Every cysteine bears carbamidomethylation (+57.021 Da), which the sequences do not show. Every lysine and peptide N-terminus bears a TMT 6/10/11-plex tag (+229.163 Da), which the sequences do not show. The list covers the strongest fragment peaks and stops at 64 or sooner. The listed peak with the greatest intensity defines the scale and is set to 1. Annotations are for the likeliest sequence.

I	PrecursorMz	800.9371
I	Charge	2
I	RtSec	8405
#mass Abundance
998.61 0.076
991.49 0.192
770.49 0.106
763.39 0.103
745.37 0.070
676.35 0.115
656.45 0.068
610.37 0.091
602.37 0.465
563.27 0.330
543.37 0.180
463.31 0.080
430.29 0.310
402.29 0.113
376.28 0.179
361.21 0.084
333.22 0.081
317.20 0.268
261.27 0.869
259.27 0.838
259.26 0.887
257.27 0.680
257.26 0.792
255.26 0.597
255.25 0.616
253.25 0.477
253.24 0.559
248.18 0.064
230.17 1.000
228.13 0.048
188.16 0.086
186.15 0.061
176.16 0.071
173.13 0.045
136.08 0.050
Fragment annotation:
376.28,y1
463.31,y2
610.37,y3
361.21,b1
563.27,b3
676.35,b4
763.39,b5
991.49,b7
745.37,b5-H2O
333.22,a1
230.17,tag ion
Candidate sequences:
- MSDLSIDFSK (0.90)
Mass error: +0.8 ppm | Intensity explained: 22% | Bond coverage: 7 of 9 | Protein match: Patched 1 (MGAL_10B005736, A0A8B6DY98) | Position in protein: 1130-1139 | Protein's organism: Mytilus galloprovincialis | Stretches of unproven order: S2-D3, I6-D7

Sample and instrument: The biological source of the sample is Mytilus galloprovincialis. The proteins had been digested by trypsin. Analysis was carried out on LTQ Orbitrap Elite.